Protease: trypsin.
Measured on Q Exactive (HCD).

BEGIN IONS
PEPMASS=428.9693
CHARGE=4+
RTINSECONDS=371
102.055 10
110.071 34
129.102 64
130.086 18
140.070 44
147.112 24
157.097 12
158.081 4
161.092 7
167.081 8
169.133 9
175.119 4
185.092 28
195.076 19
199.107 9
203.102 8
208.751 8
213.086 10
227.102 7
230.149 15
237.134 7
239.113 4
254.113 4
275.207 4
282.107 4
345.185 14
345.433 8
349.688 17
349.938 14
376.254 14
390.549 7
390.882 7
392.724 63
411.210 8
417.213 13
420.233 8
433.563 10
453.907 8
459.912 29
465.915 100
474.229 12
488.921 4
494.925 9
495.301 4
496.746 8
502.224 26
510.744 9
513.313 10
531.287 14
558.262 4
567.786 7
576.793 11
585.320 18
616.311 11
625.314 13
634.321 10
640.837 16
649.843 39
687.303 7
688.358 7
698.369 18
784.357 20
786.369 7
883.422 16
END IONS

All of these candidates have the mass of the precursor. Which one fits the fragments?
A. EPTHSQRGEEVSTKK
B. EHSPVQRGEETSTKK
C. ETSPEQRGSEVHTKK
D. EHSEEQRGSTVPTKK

C, which is ETSPEQRGSEVHTKK.

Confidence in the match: 99%
Peak assignments:
102.06	a1
110.07	immonium H
129.10	y1-H2O
130.09	y1-NH3
147.11	y1
203.10	a2
213.09	b2-H2O
275.21	y2
349.69	y12^4+
349.94	y12^4+ iso1
376.25	y3
390.55	y10^3+
390.88	y10^3+ iso1
433.56	y11^3+
465.92	y12^3+
494.93	y13^3+
495.30	y4-H2O
513.31	y4
585.32	y10^2+
640.84	y11-H2O^2+
649.84	y11^2+
698.37	y12^2+